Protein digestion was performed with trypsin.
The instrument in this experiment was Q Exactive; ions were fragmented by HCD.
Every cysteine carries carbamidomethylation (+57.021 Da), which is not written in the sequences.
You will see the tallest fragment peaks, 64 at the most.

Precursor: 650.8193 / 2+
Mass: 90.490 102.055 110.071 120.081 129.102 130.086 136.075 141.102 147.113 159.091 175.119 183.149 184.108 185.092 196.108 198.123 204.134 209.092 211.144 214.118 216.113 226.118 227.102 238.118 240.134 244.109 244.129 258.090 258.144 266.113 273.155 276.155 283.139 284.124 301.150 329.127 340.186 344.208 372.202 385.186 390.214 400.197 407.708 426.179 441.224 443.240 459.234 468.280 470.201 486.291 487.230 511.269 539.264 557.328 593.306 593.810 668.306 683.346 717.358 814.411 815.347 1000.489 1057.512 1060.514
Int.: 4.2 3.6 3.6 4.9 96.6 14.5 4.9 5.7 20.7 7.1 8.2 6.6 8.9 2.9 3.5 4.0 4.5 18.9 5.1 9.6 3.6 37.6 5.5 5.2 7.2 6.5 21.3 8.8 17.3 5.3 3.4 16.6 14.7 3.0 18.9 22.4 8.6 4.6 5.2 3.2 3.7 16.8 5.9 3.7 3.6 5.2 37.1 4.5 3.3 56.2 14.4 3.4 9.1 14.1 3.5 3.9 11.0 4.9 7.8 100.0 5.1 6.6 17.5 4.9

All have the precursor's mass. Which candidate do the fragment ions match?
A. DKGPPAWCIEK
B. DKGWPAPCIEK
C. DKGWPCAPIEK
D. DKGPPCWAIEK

Answer: C (DKGWPCAPIEK). Totals of matched b and y ions: 7 for A, 11 for B, 14 for C and 7 for D.

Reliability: high, 99%
Peak assignments: 102.055 immonium E, 129.102 y1-H2O, 130.086 y1-NH3, 147.113 y1, 159.091 immonium W, 183.149 internal PI-CO, 211.144 internal PI, 216.113 internal GW-CO, 226.118 b2-H2O, 227.102 b2-NH3, 244.109 internal GW, 244.129 b2, 258.090 internal PC, 258.144 y2-H2O, 273.155 a3, 276.155 y2, 283.139 b3-H2O, 284.124 b3-NH3, 301.150 b3, 329.127 internal PCA, 340.186 internal PIE, 372.202 internal KGW, 407.708 y7++, 426.179 internal PCAP, 459.234 a4, 468.280 y4-H2O, 470.201 b4-NH3, 486.291 y4, 487.230 b4, 539.264 internal PCAPI, 557.328 y5, 593.306 y10++, 593.810 y10++ 13C, 668.306 internal PCAPIE, 717.358 y6, 814.411 y7, 815.347 b7, 1000.489 y8, 1057.512 y9